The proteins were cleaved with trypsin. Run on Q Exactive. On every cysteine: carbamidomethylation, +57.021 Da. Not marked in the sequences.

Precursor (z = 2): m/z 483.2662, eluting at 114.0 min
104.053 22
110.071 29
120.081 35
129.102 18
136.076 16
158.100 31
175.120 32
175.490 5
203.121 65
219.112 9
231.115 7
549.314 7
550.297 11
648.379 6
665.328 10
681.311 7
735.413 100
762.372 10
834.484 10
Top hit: MVSVNIFR
How sure: about even, 50%
Could also be: MVSVNLFR (about even, 50%)
Observed mass: 964.518 Da
Fragment annotation (first sequence): 104.053: immonium M, 120.081: immonium F, 175.120: y1, 203.121: a2, 231.115: b2, 549.314: y4, 648.379: y5, 735.413: y6, 834.484: y7